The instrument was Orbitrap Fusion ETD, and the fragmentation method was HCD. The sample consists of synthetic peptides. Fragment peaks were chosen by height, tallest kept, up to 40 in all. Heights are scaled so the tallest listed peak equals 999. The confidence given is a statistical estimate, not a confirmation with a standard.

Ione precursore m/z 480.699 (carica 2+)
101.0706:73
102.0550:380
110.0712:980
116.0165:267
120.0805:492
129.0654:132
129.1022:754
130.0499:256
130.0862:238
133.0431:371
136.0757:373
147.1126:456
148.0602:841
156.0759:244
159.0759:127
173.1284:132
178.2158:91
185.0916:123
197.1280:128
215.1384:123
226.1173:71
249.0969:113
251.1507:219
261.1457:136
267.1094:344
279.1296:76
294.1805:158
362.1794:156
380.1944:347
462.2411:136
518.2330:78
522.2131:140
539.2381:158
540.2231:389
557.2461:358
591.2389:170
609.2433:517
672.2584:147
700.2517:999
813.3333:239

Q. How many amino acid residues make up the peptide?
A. A total of 7 residues.

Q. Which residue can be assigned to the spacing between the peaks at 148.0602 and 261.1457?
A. A gap of 113.0855 fits leucine or isoleucine (L/I), residue mass 113.0841.

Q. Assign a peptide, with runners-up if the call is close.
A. EHIC(cam)C(cam)LE, 98%

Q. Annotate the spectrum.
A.
mz,ion
102.0550,a1
110.0712,Imm-H
130.0499,y1-H2O
133.0431,Imm-C(cam)
148.0602,y1
249.0969,b2-H2O
251.1507,int. HI
261.1457,y2
267.1094,b2
362.1794,b3-H2O
380.1944,b3
522.2131,b4-H2O
540.2231,b4
672.2584,a5
700.2517,b5
813.3333,b6

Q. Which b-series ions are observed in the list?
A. b2, b3, b4, b5 and b6.

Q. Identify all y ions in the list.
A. y1 and y2.